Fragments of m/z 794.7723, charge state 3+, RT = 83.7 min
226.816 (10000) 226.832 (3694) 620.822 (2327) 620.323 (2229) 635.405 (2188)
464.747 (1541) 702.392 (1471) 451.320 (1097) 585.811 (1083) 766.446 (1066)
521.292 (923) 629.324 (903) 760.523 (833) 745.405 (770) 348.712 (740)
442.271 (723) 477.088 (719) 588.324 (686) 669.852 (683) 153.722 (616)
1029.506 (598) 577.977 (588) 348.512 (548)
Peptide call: (+304.21)-HLM(+15.99)PELESVFLMPSK(+304.21) (secure)
Modified residues: a TMTpro tag on the N-terminus, oxidation on M3 and a TMTpro tag on K15
Chemical formula: C96[13C]14H178N20[15N]4O29S2
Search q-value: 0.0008
Neutral mass: 2381.295 Da
Interpreted peaks: y1 = 451.320 | y3 = 635.405 | y4 = 766.446 | b1 = 442.271 | b3 = 702.392 | b5++ = 464.747 | b6++ = 521.292 | b7++ = 585.811 | b8++ = 629.324 | b8-H2O++ = 620.323 | b9-H2O++ = 669.852 | b8-H2O++ 13C = 620.822

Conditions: Enzyme: trypsin. The experiment used Orbitrap Fusion Lumos as its mass spectrometer.